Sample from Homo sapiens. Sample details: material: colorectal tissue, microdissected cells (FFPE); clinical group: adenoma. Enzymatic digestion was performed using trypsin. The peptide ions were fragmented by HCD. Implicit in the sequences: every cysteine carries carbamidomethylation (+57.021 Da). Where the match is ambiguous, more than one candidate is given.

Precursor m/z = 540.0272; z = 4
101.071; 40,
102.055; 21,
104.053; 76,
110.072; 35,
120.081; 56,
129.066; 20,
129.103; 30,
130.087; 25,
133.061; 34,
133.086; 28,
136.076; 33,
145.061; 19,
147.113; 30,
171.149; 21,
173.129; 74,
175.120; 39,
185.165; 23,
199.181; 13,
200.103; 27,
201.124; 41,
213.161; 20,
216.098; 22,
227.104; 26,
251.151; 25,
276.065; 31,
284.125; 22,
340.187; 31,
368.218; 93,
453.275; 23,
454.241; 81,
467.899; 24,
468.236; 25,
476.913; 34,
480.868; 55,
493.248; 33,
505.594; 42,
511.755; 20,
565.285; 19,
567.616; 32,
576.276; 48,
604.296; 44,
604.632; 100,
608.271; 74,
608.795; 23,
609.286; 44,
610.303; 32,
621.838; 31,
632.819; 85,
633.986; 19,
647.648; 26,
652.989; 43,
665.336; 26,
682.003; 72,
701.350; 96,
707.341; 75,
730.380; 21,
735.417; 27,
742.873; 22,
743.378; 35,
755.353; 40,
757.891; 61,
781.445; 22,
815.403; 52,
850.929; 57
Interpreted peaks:
y(1)+	175.120
y(6)+	735.417
y(6)++	368.218
y(8)++	454.241
y(9)++	511.755
y(10)++	576.276
y(11)++	632.819
y(12)++	701.350
y(12)+++	467.899
y(13)++	757.891
y(13)+++	505.594
y(14)++	815.403
y(15)++	850.929
y(15)+++	567.616
y(16)+++	610.303
y(17)+++	633.986
y(18)+++	652.989
y(19)+++	682.003
b(2)+	201.124
b(15)++	755.353
a(2)+	173.129
int(GA)	129.066
int(SG)	145.061
int(AQ)	200.103
int(SGA)	216.098
int(LH)	251.151
Q immonium	101.071
E immonium	102.055
H immonium	110.072
F immonium	120.081
y(12)+++ isotope	468.236
Likeliest peptide: LSGAQADLHIEDGDSIRFGR
Probability: 0.99
Elemental formula: C91H145N29O32; Theoretical neutral mass: 2156.0610 Da; Bond coverage: 15 of 19; Species: Homo sapiens